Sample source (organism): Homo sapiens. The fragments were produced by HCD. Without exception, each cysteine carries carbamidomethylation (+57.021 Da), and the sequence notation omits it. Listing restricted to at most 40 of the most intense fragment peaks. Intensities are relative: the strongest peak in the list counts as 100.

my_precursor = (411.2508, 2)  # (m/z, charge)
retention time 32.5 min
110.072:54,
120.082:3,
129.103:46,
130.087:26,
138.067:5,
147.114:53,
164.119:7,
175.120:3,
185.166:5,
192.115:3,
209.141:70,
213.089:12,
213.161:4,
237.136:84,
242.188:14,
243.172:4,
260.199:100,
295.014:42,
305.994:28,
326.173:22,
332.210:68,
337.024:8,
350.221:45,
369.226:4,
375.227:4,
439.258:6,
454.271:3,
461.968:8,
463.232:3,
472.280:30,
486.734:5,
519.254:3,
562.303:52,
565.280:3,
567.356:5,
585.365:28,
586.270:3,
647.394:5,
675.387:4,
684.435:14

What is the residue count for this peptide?
7 residues long.

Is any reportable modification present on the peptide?
Nope.

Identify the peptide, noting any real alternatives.
HVLPDLK
Match probability: 99%
Also possible: -

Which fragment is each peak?
147.114 y(1), 260.199 y(2), 375.227 y(3), 472.280 y(4), 585.365 y(5), 684.435 y(6), 237.136 b(2), 350.221 b(3), 562.303 b(5), 675.387 b(6), 129.103 y(1)-H2O, 130.087 y(1)-NH3, 242.188 y(2)-H2O, 243.172 y(2)-NH3, 454.271 y(4)-H2O, 567.356 y(5)-H2O, 332.210 b(3)-H2O, 209.141 a(2), 647.394 a(6), 185.166 internal VL-CO, 213.089 internal PD, 213.161 internal VL, 326.173 internal LPD, 439.258 internal LPDL, 110.072 H immonium

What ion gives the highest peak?
m/z 260.199: y(2), the last 2 residues (LK), charge 1+.

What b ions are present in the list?
b2, b3, b5 and b6.